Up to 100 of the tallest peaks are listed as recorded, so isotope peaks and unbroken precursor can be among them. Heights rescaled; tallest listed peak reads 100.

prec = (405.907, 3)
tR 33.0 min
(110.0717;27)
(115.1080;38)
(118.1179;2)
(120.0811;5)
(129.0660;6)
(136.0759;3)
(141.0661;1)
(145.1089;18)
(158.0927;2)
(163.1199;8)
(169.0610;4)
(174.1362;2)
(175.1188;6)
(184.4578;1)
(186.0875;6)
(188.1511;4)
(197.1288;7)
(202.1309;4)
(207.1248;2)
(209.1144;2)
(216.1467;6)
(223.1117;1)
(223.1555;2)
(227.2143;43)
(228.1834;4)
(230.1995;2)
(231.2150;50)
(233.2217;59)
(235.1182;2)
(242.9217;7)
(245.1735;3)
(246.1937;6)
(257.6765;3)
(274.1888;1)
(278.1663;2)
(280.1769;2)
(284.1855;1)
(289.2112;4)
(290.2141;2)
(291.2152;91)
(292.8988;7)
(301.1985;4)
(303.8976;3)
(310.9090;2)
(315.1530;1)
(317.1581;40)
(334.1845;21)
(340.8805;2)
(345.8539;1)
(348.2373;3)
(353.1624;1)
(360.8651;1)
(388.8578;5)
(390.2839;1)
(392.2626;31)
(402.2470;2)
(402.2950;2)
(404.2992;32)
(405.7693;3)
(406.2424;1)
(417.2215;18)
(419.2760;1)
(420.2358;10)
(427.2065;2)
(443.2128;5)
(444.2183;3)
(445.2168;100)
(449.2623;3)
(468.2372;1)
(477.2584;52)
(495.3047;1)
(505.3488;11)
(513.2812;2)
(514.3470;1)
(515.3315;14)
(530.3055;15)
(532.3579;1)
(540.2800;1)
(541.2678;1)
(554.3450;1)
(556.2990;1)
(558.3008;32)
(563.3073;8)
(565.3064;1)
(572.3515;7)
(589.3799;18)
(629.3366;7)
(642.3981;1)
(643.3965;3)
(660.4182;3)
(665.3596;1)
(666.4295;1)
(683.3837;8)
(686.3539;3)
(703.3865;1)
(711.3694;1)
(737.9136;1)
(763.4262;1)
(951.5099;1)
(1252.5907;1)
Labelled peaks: 291.2152 y1+; 392.2626 y2+; 505.3488 y3+; 216.1467 b1+; 420.2358 b3+; 477.2584 b4+; 711.3694 b6+; 274.1888 y1-NH3+; 556.2990 b5-H2O+; 188.1511 a1+; 449.2623 a4+; 110.0717 imm. H; 120.0811 imm. F; 145.1089 tag ion; 115.1080 reporter ion
ID: (itraq4)-AFGGPHITK(itraq4)
Match confidence: 0.99
Monoisotopic mass: 1214.7015 Da | Cleavages seen: 6 of 8 | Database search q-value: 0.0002 | Observed mass: 1214.699 Da
Likely interfering peptide: (itraq4)-GDQLAGQIK(itraq4) (3+, m/z 406.57): 317.1581 b2+; 404.2992 y2+; 445.2168 b3+; 532.3579 y3+; 558.3008 b4+; 589.3799 y4+; 629.3366 b5+; 660.4182 y5+

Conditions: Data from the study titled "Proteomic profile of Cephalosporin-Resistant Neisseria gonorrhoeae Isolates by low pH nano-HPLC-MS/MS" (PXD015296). In terms of species, the sample is from Neisseria gonorrhoeae. The study compares the whole-cell proteomes of three extended-spectrum cephalosporin-resistant Neisseria gonorrhoeae clinical isolates with the susceptible reference strain ATCC 49226 to explore resistance mechanisms. All four strains were labelled with iTRAQ 4plex, mixed, and fractionated by high-pH reversed-phase chromatography before low-pH nano-LC-MS/MS. Recorded for this sample: material: cells; medium: GC agar; time: 20 h growth; extract: whole-cell lysate, tryptic peptides; itraq channels: reference strain ATCC 49226 (114) and three cephalosporin-resistant clinical isolates (115, 116, 117). The proteins were cleaved with trypsin. Instrument: Q Exactive.